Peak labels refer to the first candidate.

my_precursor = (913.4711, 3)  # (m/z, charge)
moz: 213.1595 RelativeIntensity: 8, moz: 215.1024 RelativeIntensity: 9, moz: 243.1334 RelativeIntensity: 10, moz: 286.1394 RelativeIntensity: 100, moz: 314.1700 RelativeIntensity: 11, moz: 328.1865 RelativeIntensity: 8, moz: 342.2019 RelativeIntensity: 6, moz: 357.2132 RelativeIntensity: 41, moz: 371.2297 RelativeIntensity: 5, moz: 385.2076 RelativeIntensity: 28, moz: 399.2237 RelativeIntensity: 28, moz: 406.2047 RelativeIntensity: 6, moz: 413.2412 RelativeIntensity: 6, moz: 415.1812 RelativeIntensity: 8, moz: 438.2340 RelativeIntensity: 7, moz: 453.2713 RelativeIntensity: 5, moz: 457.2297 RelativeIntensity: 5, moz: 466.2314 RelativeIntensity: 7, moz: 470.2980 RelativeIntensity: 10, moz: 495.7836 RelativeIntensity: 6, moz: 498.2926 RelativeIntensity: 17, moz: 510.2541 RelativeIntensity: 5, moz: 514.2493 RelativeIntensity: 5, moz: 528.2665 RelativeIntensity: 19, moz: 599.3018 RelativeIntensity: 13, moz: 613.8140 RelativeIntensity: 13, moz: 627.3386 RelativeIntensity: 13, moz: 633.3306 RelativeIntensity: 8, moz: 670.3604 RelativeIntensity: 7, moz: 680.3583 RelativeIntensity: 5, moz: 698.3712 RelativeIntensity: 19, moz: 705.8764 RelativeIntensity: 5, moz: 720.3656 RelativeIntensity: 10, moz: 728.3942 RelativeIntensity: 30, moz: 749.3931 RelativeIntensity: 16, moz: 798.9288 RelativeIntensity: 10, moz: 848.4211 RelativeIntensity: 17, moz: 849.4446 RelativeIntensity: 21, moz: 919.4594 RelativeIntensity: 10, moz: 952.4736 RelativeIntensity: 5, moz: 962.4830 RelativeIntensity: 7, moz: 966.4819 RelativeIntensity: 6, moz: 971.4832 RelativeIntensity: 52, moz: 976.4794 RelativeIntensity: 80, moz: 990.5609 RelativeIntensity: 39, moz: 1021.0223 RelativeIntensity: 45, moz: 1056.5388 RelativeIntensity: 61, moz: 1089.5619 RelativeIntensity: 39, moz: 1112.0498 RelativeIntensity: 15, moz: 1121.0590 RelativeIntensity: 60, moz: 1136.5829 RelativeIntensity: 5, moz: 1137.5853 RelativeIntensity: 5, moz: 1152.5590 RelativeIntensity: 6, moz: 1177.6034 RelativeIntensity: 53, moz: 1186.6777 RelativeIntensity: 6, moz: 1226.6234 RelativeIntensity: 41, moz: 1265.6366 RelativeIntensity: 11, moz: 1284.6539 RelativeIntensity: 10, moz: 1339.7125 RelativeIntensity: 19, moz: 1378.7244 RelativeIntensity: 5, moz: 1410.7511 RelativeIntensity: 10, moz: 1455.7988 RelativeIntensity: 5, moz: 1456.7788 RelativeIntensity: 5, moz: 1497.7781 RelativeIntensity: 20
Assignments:
406.2047: y4
633.3306: y7 +GGI
720.3656: y8 +S
848.4211: y10 +GA
919.4594: y11 +A
976.4794: y12 +G
1089.5619: y13 +I
1226.6234: y14 +H
613.8140: y14++
1339.7125: y15 +L
670.3604: y15++
1410.7511: y16 +A
705.8764: y16++
1497.7781: y17 +S
749.3931: y17++
798.9288: y18++ +V
849.4446: y19++ +T
971.4832: y21++ +DE
1021.0223: y22++ +V
1056.5388: y23++ +A
1121.0590: y24++ +E
1177.6034: y25++ +L
1284.6539: y27++ +DV
286.1394: b3 +VAD
385.2076: b4 +V
498.2926: b5 +L
627.3386: b6 +E
698.3712: b7 +A
962.4830: y21-H2O++
1112.0498: y24-H2O++
680.3583: b7-H2O
357.2132: a4
470.2980: a5
213.1595: internal VL
215.1024: internal DV
243.1334: internal LE
314.1700: internal LEA
328.1865: internal DVL
342.2019: internal VLE
371.2297: internal VSAL
399.2237: internal ADVL
413.2412: internal VLEA
415.1812: internal EAVD
457.2297: internal DVLE
Candidate: VADVLEAVDETVSALHIGAGASGGISGSR
Confidence in the match: 99%
PTMs: none
Precursor mass error: +1.2 ppm
Bonds covered: 20 of 28
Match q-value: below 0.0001
Source protein: Transcriptional regulator, BadM/Rrf2 family (Pden_2958, A1B698)
Taxon: Paracoccus denitrificans
Order not shown by the fragments: V1-A2, D9-E10, G20-A21, G23-I25, S26-R29

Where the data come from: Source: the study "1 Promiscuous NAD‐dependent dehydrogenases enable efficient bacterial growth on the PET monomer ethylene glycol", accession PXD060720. Species of origin: Paracoccus denitrificans SD1. Sample details: material: cells. Proteins were subjected to digestion with trypsin. Instrument: Orbitrap Exploris 480; fragmentation: HCD.